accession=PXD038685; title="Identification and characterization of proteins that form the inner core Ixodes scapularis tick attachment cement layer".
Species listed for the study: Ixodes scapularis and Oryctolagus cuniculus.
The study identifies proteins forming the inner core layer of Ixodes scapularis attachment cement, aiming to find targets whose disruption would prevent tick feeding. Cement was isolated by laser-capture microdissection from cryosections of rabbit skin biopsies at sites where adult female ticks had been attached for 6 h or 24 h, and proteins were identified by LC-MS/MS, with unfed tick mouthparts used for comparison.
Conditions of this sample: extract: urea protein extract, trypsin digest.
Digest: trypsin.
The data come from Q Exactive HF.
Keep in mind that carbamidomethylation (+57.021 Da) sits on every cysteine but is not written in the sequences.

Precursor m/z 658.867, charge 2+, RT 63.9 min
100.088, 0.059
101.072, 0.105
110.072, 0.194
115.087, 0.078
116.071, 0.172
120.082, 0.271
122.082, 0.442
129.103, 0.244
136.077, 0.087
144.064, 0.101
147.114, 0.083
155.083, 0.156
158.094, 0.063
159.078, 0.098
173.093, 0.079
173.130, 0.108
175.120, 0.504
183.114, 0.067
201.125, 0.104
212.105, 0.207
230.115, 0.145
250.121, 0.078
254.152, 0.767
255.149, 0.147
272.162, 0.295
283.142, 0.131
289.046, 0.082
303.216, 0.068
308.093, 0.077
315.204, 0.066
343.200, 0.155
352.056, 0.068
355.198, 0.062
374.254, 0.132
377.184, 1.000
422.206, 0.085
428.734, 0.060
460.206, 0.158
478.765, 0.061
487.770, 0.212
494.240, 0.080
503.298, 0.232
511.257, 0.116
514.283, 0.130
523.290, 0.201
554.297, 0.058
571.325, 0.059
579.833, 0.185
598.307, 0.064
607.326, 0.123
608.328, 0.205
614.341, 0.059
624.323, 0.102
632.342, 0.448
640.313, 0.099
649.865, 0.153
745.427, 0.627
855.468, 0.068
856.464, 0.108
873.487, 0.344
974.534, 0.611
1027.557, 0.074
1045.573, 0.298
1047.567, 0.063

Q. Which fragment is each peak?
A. b3-H2O 254.152, y6 745.427, y8 974.534, y1 175.120, y5 632.342, y7 873.487, y9 1045.573, b3 272.162, y4 503.298, y8 2+ 487.770, int TQ-H2O 212.105, y9 2+ 523.290, y10 2+ 579.833, int AT-H2O 155.083, b4 343.200, parent-H2O 2+ 649.865, int TQ 230.115, y3 374.254, y9-H2O 2+ 514.283, y7-NH3 856.464, int SL-CO 173.130, Q immonium 101.072, int SL 201.125, b2 159.078, int AT 173.093, y9-H2O 1027.557, y2 303.216, y7-H2O 855.468, int SL-H2O 183.114, a4 315.204, y1-NH3 158.094, y8-H2O 2+ 478.765, y7-NH3 2+ 428.734, y10-NH3 2+ 571.325, y11-H2O 2+ 614.341, b6-H2O 554.297

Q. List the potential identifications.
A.
1. ASLATQLEEAKR (confident)